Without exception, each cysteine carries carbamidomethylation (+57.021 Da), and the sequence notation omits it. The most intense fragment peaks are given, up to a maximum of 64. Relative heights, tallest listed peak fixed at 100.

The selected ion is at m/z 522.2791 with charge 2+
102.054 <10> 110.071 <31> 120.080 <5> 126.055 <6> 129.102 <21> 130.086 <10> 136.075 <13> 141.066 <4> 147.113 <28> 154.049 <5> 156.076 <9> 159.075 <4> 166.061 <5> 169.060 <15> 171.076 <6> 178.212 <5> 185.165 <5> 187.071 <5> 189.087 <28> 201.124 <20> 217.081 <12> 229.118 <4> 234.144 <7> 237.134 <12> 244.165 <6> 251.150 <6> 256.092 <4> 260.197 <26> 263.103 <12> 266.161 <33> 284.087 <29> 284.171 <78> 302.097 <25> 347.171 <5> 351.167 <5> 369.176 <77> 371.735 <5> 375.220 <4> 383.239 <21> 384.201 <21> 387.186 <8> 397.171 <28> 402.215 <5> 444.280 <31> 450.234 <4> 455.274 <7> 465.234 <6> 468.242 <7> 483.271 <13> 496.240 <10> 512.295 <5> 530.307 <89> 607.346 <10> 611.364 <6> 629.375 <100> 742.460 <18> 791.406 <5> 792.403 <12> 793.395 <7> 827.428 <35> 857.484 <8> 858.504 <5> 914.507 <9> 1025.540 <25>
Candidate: EGDIVFVHK
Reliability: very strong
Modifications: none
Calculated mass: 1042.5447 Da
Matched intensity: 61%
Bond coverage: 8 of 8
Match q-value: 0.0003
Observed mass: 1042.544 Da
Order not fixed by the main ion series: none
Interpreted peaks: 102.054 [a1] | 110.071 [imm(H)] | 120.080 [imm(F)] | 129.102 [y1-H2O] | 130.086 [y1-NH3] | 147.113 [y1] | 159.075 [a2] | 169.060 [b2-H2O] | 187.071 [b2] | 201.124 [int DI-CO] | 229.118 [int DI] | 237.134 [int VH] | 266.161 [y2-H2O] | 284.087 [b3-H2O] | 284.171 [y2] | 302.097 [b3] | 371.735 [y6^2] | 383.239 [y3] | 384.201 [int FVH] | 397.171 [b4-H2O] | 483.271 [int VFVH] | 496.240 [b5-H2O] | 512.295 [y4-H2O] | 530.307 [y4] | 629.375 [y5] | 742.460 [y6] | 857.484 [y7] | 914.507 [y8]

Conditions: Sample conditions: material: cells. The proteins were cleaved with trypsin. Instrument used: Orbitrap Fusion Lumos.